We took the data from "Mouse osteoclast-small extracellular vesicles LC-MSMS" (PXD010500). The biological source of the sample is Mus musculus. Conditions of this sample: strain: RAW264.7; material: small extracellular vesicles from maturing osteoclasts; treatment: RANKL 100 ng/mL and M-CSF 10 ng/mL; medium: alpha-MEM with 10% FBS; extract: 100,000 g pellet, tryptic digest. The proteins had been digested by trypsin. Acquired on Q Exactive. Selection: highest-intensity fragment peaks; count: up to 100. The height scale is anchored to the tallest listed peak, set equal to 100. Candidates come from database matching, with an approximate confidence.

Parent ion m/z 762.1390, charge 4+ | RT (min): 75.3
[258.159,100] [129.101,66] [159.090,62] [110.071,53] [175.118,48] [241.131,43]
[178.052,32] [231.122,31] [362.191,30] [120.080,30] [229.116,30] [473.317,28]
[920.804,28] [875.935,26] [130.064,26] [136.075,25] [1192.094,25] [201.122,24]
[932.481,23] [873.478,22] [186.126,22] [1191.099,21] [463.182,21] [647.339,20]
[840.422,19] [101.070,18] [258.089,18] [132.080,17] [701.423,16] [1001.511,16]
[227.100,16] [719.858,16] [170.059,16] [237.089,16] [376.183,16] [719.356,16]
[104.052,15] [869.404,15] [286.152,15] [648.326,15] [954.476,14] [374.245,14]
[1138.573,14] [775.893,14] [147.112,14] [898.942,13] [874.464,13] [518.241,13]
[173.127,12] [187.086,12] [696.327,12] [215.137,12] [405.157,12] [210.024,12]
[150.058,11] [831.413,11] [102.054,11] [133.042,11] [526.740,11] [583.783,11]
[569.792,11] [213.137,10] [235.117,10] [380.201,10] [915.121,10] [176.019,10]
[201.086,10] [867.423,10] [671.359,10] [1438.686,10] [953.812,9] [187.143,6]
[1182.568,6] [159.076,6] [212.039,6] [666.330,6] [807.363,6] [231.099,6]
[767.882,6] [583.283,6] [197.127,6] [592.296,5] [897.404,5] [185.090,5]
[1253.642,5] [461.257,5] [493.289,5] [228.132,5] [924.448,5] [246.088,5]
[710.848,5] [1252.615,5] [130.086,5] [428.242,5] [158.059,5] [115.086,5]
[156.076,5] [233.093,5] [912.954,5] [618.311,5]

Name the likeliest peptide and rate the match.
  WVGGKHPC(+57.02)FIIAEIGQNHQGDIDVAKR	99%

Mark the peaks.
175.118: y1+ | 374.245: y3+ | 473.317: y4+ | 701.423: y6+ | 873.478: y8+ | 1001.511: y9+ | 1138.573: y10+ | 569.792: y10++ | 380.201: y10+++ | 1252.615: y11+ | 719.356: y13++ | 775.893: y14++ | 840.422: y15++ | 875.935: y16++ | 932.481: y17++ | 1191.099: y21++ | 920.804: y25+++ | 953.812: y26+++ | 286.152: b2+ | 1182.568: b10+ | 954.476: b17++ | 915.121: b25+++ | 428.242: y8-H2O++ | 618.311: y11-NH3++ | 710.848: y13-NH3++ | 831.413: y15-H2O++ | 867.423: y16-NH3++ | 647.339: b6-H2O+ | 648.326: b6-NH3+ | 526.740: b9-NH3++ | 583.283: b10-NH3++ | 258.159: a2+ | 201.086: internal-AE | 201.122: internal-DI-CO | 229.116: internal-DI | 235.117: internal-HP | 258.089: internal-PC(+57.02) | 405.157: internal-PC(+57.02)F | 518.241: internal-PC(+57.02)FI | 101.070: imm(Q) | 102.054: imm(E) | 110.071: imm(H) | 120.080: imm(F) | 133.042: imm(C(cam)) | 159.090: imm(W) | 719.858: y13++ M+1

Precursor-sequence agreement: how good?
Calculated m/z: 762.1423; error: -4.4 ppm.

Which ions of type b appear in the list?
b2, b10, b17 and b25.